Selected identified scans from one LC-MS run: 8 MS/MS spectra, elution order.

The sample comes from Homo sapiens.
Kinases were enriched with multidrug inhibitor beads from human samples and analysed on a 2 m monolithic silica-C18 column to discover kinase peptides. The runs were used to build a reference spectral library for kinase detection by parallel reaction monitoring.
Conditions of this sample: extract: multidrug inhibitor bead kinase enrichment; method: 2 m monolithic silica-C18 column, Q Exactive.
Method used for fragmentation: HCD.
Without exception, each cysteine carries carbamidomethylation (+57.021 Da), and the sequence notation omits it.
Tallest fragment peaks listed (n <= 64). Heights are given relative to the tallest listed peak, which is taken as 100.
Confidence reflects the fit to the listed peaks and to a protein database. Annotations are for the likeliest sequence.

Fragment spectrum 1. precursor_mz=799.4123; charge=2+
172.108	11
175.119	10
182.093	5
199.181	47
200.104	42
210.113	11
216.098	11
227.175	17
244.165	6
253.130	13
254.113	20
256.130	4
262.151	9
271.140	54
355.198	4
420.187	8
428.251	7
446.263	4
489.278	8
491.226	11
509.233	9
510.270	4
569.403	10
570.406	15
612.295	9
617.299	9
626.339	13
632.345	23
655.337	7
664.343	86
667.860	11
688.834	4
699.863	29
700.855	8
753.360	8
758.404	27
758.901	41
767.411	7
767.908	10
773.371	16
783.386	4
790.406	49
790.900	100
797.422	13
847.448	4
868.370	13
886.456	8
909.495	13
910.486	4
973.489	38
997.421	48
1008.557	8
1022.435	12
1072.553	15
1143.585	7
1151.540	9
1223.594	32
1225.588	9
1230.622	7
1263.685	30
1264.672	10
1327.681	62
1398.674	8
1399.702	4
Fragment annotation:
172.108  a2
175.119  y1
182.093  b2-H2O
200.104  b2
253.130  b3-H2O
254.113  b3-NH3
256.130  int APS
262.151  y2
271.140  b3
355.198  int PSAV
489.278  y4
509.233  b6-NH3
626.339  y5
632.345  y12-CH4SO^2
655.337  y12-H2O^2
664.343  y12^2
667.860  y13-CH4SO^2
699.863  y13^2
767.411  p-CH4SO^2
767.908  p-CH4SO^2 M+1
773.371  y6
790.406  p-H2O^2
790.900  p-NH3^2
886.456  y7
909.495  y8-CH4SO
973.489  y8
1008.557  y9-CH4SO
1072.553  y9
1143.585  y10
1230.622  y11
1263.685  y12-CH4SO
1327.681  y12
Candidates:
* QAAPSAVSIM(ox)HQVSR [99%]
Mods: oxidation on M10
Calculated monoisotopic mass: 1596.8042 Da
Protein match: Ephrin type-B receptor 2 (EPHB2, P29323)
Organism: Homo sapiens

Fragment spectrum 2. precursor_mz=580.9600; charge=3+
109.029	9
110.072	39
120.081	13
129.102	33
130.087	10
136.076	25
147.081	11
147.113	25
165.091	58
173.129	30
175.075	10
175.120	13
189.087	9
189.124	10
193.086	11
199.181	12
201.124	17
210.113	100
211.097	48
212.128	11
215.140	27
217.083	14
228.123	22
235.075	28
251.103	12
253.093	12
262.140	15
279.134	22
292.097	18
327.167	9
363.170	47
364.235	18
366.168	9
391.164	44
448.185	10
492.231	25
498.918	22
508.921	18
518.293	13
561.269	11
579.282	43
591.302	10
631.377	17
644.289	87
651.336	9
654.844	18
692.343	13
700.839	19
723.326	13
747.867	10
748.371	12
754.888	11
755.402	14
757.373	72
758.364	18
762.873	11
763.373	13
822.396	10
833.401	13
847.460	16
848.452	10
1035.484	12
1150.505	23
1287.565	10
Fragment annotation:
110.072  immonium H
129.102  y1-H2O
130.087  y1-NH3
147.113  y1
262.140  y2
364.235  int ILH
492.231  y4
591.302  y5
644.289  y11^2
692.343  y6
700.839  y12^2
748.371  y13-H2O^2
757.373  y13^2
1035.484  y9
1150.505  y10
1287.565  y11
Candidates:
* (carb)-ALILHDDEVTVTEDK [99%]
Mods: carbamylation on the N-terminus
Calculated monoisotopic mass: 1739.8578 Da
Protein match: Large ribosomal subunit protein P1 (RPLP1, P05386)
Organism: Homo sapiens

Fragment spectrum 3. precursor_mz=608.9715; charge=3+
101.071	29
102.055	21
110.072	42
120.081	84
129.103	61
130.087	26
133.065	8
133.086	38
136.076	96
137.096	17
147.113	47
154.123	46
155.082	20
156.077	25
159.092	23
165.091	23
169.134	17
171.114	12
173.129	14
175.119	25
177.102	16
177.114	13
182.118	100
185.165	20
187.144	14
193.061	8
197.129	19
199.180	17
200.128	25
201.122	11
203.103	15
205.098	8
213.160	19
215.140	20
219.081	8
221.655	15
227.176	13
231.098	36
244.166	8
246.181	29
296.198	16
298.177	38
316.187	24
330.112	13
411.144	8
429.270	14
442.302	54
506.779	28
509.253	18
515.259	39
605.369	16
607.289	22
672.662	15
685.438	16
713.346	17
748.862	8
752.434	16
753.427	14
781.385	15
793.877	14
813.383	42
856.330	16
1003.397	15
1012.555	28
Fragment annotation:
102.055  immonium E
110.072  immonium H
120.081  immonium F
129.103  y1-H2O
130.087  y1-NH3
136.076  immonium Y
147.113  y1
173.129  y3^2
221.655  y4^2
246.181  y2
296.198  int PVV
442.302  y4
506.779  y8^2
605.369  y5
713.346  y11^2
748.862  y12^2
752.434  y6
781.385  y13-CH4SO^2
813.383  y13^2
1012.555  y8
Candidates:
* AKEAM(ox)EHPYFYPVVK [99%]
Mods: oxidation on M5
Calculated monoisotopic mass: 1823.8916 Da
Protein match: Casein kinase II subunit alpha' (CSNK2A2, P19784)
Organism: Homo sapiens

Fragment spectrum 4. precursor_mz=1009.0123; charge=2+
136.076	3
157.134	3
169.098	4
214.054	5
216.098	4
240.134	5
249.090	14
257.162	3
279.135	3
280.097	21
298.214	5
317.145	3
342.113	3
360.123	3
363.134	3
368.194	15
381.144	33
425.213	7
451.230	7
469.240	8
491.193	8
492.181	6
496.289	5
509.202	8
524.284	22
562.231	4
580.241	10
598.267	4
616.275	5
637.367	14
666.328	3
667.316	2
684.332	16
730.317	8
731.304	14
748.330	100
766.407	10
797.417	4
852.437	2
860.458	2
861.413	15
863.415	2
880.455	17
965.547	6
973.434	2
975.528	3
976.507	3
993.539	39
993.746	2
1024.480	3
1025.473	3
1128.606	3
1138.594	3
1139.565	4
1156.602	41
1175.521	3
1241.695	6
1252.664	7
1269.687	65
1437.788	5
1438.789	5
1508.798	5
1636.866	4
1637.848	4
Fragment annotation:
136.076  immonium Y
169.098  b2-H2O
216.098  y2-CH4SO
240.134  int PAA
249.090  int TM(ox)
280.097  y2
317.145  y3-CH4SO
363.134  y3-H2O
368.194  int PAAQ
381.144  y3
425.213  b4
469.240  int PAAQT
491.193  y4-H2O
492.181  y4-NH3
496.289  a5
509.202  y4
524.284  b5
562.231  y5-H2O
580.241  y5
616.275  int PAAQTM(ox)
637.367  b6
684.332  y7-CH4SO
730.317  y7-H2O
731.304  y7-NH3
748.330  y7
766.407  b7
797.417  y8-CH4SO
860.458  b16-H2O^2
861.413  y8
880.455  b8
965.547  a9
975.528  b9-H2O
976.507  b9-NH3
993.539  b9
1024.480  y9
1128.606  a10
1138.594  b10-H2O
1139.565  b10-NH3
1156.602  b10
1241.695  a11
1252.664  b11-NH3
1269.687  b11
1437.788  b13
1438.789  b13 M+1
1508.798  b14
1636.866  b15
Candidates:
* VSTHVIENIYLPAAQTM(ox)N [99%]
Mods: oxidation on M17
Calculated monoisotopic mass: 2015.9986 Da
Protein match: Dynamin-like GTPase OPA1, mitochondrial (OPA1, O60313)
Organism: Homo sapiens

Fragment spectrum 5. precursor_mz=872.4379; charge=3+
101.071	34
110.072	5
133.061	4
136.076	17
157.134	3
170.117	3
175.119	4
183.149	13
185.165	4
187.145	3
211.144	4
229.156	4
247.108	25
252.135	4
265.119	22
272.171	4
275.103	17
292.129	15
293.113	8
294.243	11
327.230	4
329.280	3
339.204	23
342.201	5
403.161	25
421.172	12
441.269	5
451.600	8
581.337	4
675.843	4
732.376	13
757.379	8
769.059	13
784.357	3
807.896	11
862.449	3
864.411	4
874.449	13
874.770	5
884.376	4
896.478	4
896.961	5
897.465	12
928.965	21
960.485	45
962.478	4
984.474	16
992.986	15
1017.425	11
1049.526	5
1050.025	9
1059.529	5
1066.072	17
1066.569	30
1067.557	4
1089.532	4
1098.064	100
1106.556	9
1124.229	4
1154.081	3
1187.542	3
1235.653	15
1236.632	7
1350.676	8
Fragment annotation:
101.071  immonium Q
110.072  immonium H
136.076  immonium Y
175.119  y1
183.149  int PL-CO
211.144  int PL
265.119  a2
275.103  b2-H2O
292.129  int YQ
293.113  b2
339.204  int QPL
403.161  b3-H2O
421.172  b3
675.843  y12^2
732.376  y19^3
757.379  y13^2
807.896  y14^2
896.478  y8-CH4SO
896.961  y16-CH4SO^2
928.965  y16^2
960.485  y8
984.474  b8-NH3
992.986  y17^2
1049.526  y18^2
1050.025  y18^2 M+1
1089.532  y19-NH3^2
1098.064  y19^2
1350.676  y12
Candidates:
* EYQPLQIETYGPHVPELEM(ox)LGR [90%]
Mods: oxidation on M19
Calculated monoisotopic mass: 2614.2737 Da
Protein match: CDK-activating kinase assembly factor MAT1 (MNAT1, P51948)
Organism: Homo sapiens

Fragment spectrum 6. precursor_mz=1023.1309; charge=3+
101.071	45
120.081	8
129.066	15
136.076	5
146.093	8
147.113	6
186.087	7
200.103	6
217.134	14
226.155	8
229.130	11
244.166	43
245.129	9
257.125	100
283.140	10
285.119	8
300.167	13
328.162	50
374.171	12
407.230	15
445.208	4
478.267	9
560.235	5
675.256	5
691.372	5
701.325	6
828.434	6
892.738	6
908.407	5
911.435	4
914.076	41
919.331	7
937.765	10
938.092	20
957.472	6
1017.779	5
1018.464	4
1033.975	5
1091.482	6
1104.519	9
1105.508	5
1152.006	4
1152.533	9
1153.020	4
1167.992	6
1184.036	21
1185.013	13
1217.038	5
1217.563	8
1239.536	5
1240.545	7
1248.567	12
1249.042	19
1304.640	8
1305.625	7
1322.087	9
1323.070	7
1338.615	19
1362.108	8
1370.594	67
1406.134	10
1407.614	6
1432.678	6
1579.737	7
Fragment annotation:
101.071  a2
120.081  immonium F
129.066  b2
136.076  immonium Y
147.113  y1
186.087  int GQ
200.103  int QA
217.134  int PF-CO
226.155  y2-H2O
229.130  a3
244.166  y2
245.129  int PF
257.125  b3
300.167  a4
328.162  b4
374.171  int PFE
407.230  y3
445.208  int APFE
478.267  y4
560.235  int PFEGE
691.372  y6
701.325  b7
828.434  y7
911.435  y15^2
957.472  y8
1104.519  y9
1184.036  y20^2
1239.536  y21-H2O^2
1248.567  y21^2
1304.640  y11
1322.087  y22^2
1338.615  y23-CH4SO^2
1362.108  y23-NH3^2
1370.594  y23^2
1406.134  y24^2
1432.678  y12
1579.737  y13
Candidates:
* AGQAPFEGEDEDELFQSIM(ox)EHNVAYPK [99%]
Mods: oxidation on M19
Calculated monoisotopic mass: 3066.3553 Da
Protein match: Protein kinase C beta type (PRKCB, P05771)
Organism: Homo sapiens

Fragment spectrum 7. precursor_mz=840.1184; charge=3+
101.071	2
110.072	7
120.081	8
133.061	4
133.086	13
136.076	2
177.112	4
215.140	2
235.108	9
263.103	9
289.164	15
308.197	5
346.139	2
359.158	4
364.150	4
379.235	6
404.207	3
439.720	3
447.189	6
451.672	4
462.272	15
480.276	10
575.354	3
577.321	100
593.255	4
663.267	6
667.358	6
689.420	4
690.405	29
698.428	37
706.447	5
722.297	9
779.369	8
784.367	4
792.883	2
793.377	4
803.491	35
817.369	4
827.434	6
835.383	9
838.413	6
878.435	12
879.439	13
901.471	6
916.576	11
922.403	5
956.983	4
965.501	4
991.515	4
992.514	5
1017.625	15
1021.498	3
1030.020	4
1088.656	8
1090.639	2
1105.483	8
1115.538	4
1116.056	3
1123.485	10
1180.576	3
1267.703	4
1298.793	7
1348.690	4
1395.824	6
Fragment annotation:
101.071  immonium Q
110.072  immonium H
120.081  immonium F
215.140  int TI
235.108  a2
263.103  b2
289.164  y5^2
308.197  int PPL
346.139  b3-H2O
359.158  int TQE
364.150  b3
379.235  int PPLA
447.189  b4-H2O
577.321  y5
593.255  b5
689.420  y13-H2O^2
690.405  y6
698.428  y13^2
722.297  b6
803.491  y7
817.369  b7-H2O
835.383  b7
916.576  y8
922.403  b8
1017.625  y9
1088.656  y10
1105.483  b10-H2O
1123.485  b10
1298.793  y12
Candidates:
* N(deam)FTTQELSSNPPLATILIPPHAR [99%]
Mods: deamidation on N1
Calculated monoisotopic mass: 2517.3227 Da
Protein match: Glycogen synthase kinase-3 beta (GSK3B, P49841)
Organism: Homo sapiens

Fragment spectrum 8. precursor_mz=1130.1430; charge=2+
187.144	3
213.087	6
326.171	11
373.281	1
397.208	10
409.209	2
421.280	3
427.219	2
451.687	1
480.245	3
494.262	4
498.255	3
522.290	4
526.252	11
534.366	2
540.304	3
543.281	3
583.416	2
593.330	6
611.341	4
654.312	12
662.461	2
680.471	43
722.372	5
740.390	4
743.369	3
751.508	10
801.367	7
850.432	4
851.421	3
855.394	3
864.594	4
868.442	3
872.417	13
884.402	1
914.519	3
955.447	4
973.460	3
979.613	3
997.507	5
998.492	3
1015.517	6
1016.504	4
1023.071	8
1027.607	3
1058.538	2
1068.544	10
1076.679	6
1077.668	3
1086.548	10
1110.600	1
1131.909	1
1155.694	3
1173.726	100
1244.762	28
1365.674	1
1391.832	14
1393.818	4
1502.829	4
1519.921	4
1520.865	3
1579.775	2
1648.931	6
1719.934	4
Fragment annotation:
187.144  a2
213.087  int PD
326.171  int LPD
373.281  y3
397.208  int PDLA
409.209  b4-H2O
421.280  int PPLL
427.219  b4
494.262  int PPDIA
522.290  b5-H2O
526.252  int PDLAE
534.366  int PPLLI
540.304  b5
583.416  y5
593.330  b6-H2O
611.341  b6
654.312  int PDLAEQ
680.471  y6
722.372  b7-H2O
740.390  b7
751.508  y7
850.432  b8-H2O
851.421  b8-NH3
864.594  y8
868.442  b8
979.613  y9
997.507  b9-H2O
998.492  b9-NH3
1015.517  b9
1023.071  y19^2
1068.544  b10-H2O
1076.679  y10
1086.548  b10
1173.726  y11
1244.762  y12
1391.832  y13
1648.931  y15
Candidates:
* TLPDLAEQFAPPDIAPPLLIK [99%]
Mods: none
Calculated monoisotopic mass: 2258.2562 Da
Protein match: Phosphatidylinositol 3-kinase regulatory subunit alpha (PIK3R1, P27986)
Organism: Homo sapiens